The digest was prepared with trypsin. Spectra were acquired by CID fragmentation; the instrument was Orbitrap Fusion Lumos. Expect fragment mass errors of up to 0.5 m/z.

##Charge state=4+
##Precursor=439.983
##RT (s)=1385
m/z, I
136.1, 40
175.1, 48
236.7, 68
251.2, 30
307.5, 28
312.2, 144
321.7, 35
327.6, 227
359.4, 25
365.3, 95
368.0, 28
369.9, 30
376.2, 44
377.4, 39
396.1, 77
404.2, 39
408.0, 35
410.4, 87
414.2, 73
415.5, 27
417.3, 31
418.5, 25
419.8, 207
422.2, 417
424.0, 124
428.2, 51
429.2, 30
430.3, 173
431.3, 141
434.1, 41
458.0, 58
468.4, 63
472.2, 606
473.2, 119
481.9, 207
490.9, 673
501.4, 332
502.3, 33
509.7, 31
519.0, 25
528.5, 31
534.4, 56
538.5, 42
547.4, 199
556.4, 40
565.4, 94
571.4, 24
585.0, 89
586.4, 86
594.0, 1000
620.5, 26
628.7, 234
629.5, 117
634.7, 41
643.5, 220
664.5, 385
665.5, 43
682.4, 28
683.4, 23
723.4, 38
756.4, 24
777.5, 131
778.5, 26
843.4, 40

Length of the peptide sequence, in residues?
The peptide has 13 residues.

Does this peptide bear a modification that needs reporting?
Yes, the peptide has a TMT 6/10/11-plex tag on the N-terminus and carbamidomethylation on C11.

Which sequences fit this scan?
[TMT6plex]-SLAYIHSQGVC[Carbamidomethyl]HR (0.99)

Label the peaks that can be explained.
175.1 (y1), 312.2 (y2), 472.2 (y3), 571.4 (y4), 756.4 (y6), 843.4 (y7), 422.2 (y7++), 490.9 (y8++), 327.6 (y8+++), 547.4 (y9++), 365.3 (y9+++), 628.7 (y10++), 419.8 (y10+++), 430.3 (b2), 777.5 (b5), 458.0 (b6++), 565.4 (b8++), 594.0 (b9++), 643.5 (b10++), 723.4 (b11++), 481.9 (y8-H2O++), 585.0 (b9-H2O++), 501.4 (b3 or b7++), 664.5 (b4 or y11++), 136.1 (imm Y), 473.2 (y3 isotope), 778.5 (b5 isotope)